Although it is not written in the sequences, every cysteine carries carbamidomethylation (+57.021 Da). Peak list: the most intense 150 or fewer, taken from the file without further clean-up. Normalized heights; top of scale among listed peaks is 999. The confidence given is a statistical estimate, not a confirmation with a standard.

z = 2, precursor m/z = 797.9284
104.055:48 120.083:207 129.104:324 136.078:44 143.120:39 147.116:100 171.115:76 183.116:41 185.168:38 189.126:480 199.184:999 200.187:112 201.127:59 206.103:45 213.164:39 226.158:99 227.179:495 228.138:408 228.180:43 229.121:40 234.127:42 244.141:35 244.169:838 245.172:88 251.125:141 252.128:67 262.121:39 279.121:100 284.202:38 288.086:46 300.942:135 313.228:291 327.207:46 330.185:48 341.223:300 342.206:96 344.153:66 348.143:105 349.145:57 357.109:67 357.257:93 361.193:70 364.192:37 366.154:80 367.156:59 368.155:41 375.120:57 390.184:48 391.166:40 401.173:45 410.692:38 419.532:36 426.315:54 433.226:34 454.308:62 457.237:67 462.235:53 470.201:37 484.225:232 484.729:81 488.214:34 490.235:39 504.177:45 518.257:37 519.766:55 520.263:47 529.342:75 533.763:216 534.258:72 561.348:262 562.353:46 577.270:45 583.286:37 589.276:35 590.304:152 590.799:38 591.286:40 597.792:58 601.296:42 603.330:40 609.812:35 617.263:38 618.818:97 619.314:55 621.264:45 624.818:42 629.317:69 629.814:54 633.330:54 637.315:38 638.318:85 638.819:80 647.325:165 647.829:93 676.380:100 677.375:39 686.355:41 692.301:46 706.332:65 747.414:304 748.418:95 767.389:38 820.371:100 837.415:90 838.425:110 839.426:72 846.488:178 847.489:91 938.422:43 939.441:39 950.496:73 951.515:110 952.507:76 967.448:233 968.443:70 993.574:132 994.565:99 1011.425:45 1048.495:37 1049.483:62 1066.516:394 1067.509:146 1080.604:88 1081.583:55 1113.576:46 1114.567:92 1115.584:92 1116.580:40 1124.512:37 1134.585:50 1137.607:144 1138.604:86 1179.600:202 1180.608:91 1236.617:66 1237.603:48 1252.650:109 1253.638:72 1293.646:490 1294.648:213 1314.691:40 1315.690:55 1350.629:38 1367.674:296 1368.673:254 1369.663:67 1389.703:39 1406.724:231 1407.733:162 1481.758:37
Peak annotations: 189.126 is y2 +IG, 529.342 is y6, 390.184 is b3 +KCT, 706.332 is b6 +STQ, 820.371 is b7 +N, 410.692 is b7++, 967.448 is b8 +F, 484.225 is b8++, 1066.516 is b9 +V, 533.763 is b9++, 1179.600 is b10 +L, 590.304 is b10++, 1236.617 is b11 +G, 618.818 is b11++, 1293.646 is b12 +G, 647.325 is b12++, 1406.724 is b13 +L, 171.115 is y2-H2O, 284.202 is y3-H2O, 341.223 is y4-H2O, 1048.495 is b9-H2O, 1049.483 is b9-NH3, 609.812 is b11-H2O++, 638.318 is b12-H2O++, 1389.703 is b13-NH3, 228.138 is internal LGG, 327.207 is internal VLGG, 361.193 is internal NFV, 120.083 is imm(F), 484.729 is b8++ iso1, 619.314 is b11++ iso1, 638.819 is b12-H2O++ iso1, 647.829 is b12++ iso1, 968.443 is b8 iso1, 1180.608 is b10 iso1, 1294.648 is b12 iso1, 1407.733 is b13 iso1
Likeliest peptide: KCTSTQNFVLGGLIG
Estimated probability: 99%
Also possible: none close
Elemental formula: C69H115N19O22S; Theoretical neutral mass: 1593.8185 Da; Intensity explained: 34%; Backbone bonds with an ion: 9 of 14; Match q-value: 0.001; Observed mass: 1593.842 Da; Cleavage: one end was not made by the enzyme; Order taken from the database: K1-T3, S4-Q6, I14-G15

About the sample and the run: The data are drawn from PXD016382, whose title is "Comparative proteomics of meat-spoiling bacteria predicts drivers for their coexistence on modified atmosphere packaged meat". Experimental condition: material: bacterial cells; medium: meat simulation medium; time: exponential growth phase. The protease here was trypsin. MS/MS on Q Exactive HF-X, fragmentation by HCD.